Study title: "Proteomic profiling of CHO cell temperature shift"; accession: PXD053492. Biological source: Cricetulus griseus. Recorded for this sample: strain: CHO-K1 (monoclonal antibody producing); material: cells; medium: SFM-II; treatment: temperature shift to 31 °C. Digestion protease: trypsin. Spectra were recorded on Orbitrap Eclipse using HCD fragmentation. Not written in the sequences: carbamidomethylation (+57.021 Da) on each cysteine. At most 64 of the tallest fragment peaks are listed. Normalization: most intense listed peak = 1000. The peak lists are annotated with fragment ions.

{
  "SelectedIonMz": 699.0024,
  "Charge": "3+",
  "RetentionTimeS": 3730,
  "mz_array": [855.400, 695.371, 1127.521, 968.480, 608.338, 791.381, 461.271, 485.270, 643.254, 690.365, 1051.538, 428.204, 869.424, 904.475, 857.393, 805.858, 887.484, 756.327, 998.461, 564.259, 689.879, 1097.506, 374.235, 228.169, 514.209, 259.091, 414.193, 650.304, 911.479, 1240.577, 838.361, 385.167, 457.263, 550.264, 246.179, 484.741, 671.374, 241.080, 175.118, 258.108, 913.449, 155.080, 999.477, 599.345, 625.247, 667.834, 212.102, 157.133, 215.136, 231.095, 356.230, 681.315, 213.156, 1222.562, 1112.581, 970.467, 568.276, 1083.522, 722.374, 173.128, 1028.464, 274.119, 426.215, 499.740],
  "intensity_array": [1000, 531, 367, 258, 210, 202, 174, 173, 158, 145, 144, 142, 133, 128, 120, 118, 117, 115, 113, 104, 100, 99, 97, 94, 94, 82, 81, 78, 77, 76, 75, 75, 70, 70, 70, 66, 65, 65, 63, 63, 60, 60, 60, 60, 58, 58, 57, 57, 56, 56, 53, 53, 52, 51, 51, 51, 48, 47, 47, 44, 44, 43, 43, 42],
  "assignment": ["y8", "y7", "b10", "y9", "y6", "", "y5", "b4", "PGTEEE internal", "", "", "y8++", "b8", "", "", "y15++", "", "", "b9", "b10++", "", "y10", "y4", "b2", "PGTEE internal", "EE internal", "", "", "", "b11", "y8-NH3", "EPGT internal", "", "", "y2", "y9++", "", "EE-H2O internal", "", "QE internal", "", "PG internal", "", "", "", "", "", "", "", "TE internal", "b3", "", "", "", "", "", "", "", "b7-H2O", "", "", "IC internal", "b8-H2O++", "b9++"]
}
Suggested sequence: VKQEPGTEEEICSFSGAVK
Conf.: 99%
Formula: C89H143N23O33S; Error: -4.1 ppm; Cleavages seen: 12 of 18; Measured neutral mass: 2093.985 Da; Order not fixed by the main ion series: V1-K2, P5-E8, G16-A17, V18-K19